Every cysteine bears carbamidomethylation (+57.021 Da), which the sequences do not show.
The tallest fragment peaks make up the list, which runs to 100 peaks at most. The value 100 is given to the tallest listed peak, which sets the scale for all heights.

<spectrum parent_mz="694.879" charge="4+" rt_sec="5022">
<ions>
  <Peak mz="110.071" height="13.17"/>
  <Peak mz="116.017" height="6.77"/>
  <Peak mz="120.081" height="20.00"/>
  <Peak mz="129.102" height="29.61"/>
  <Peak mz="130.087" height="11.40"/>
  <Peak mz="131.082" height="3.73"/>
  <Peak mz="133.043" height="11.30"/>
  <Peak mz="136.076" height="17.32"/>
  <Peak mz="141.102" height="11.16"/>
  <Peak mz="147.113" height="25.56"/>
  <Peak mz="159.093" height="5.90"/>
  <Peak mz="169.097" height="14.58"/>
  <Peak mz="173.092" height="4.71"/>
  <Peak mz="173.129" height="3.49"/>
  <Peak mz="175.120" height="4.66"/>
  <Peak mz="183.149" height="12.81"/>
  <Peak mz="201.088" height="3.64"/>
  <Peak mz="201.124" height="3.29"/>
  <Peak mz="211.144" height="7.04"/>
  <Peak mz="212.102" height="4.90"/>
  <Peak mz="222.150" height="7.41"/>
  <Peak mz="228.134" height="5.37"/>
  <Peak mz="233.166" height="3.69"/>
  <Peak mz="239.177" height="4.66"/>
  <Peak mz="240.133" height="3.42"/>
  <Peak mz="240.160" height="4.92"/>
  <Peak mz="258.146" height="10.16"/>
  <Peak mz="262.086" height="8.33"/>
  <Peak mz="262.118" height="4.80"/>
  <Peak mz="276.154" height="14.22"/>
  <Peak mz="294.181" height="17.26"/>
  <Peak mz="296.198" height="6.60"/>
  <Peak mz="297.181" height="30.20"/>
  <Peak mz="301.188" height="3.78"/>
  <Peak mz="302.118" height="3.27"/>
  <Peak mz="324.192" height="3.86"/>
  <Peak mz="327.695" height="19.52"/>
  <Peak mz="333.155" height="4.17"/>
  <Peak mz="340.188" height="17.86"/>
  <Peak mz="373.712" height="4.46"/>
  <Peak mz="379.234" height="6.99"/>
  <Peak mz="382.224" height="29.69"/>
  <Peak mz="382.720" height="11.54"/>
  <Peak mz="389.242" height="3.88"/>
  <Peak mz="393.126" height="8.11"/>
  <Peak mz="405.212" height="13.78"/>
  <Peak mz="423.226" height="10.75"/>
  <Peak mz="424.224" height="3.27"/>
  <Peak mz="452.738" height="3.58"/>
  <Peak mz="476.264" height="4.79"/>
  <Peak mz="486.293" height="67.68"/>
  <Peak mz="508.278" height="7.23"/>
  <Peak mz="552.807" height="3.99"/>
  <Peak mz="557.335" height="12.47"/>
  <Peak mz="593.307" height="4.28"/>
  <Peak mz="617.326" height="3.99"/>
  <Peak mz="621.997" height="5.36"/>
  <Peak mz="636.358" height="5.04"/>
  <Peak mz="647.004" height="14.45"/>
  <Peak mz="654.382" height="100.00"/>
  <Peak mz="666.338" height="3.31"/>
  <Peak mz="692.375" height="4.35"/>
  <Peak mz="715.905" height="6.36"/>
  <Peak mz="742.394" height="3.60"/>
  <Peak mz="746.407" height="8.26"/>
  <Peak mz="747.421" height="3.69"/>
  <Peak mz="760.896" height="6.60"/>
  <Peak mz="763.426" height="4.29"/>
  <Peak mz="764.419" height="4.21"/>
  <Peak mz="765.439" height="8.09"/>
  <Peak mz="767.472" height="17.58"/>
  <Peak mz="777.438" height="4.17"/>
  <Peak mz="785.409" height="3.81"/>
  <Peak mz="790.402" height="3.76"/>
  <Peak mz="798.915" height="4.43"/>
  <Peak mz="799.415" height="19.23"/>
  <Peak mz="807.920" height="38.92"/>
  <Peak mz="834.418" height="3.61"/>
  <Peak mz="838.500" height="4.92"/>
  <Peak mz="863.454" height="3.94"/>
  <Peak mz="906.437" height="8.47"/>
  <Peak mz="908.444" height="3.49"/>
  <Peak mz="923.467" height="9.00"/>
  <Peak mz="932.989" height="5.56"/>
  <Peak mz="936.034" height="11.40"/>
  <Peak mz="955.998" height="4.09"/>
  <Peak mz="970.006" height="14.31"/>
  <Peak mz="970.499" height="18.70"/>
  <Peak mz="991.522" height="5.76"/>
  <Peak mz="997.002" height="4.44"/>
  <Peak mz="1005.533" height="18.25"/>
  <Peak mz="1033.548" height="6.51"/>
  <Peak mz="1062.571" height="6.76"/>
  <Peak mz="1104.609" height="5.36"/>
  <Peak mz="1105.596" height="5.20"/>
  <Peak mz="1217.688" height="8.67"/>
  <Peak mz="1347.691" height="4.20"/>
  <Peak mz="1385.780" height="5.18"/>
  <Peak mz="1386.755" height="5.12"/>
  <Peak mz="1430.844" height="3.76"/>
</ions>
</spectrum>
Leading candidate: unidentified
Observed mass: 2775.487 Da

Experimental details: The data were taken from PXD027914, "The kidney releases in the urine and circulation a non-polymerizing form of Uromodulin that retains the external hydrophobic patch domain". Sample origin: Homo sapiens. Conditions of this sample: material: urine; method: Orbitrap Exploris 480, FAIMS 3 compensation voltages, 180 min gradient. Proteolysis was carried out with trypsin. Peptide fragmentation: HCD.